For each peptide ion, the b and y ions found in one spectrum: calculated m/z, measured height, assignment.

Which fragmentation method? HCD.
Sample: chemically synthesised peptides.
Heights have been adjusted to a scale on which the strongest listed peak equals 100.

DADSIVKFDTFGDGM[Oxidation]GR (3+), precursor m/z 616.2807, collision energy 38
```text
[175.119 14] y1
[187.071 100] b2
[232.140 20] y2
[302.098 35] b3
[378.161 3] y7^2
[379.176 3] y3
[389.130 35] b4
[436.197 61] y4
[486.198 1] y9^2
[502.214 17] b5
[551.224 23] y5
[601.283 10] b6
[608.246 96] y6
[623.780 13] y11^2
[673.314 1] y12^2
[729.378 7] b7
[755.314 19] y7
[856.362 16] y8
[876.446 6] b8
[971.389 17] y9
[991.473 10] b9
[1092.521 3] b10
[1118.457 23] y10
[1246.552 3] y11
```

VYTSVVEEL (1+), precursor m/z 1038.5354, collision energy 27
```text
[132.102 5] y1
[261.145 13] y2
[263.139 37] b2
[364.187 40] b3
[390.187 13] y3
[451.219 43] b4
[489.255 13] y4
[550.287 100] b5
[588.324 7] y5
[649.356 35] b6
[675.356 5] y6
[776.404 5] y7
[778.398 25] b7
[907.441 18] b8
```

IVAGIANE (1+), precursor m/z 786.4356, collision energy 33
```text
[148.060 3] y1
[213.160 44] b2
[262.103 32] y2
[284.197 23] b3
[333.140 16] y3
[341.218 100] b4
[454.302 16] b5
[525.340 4] b6
[574.283 7] y6
```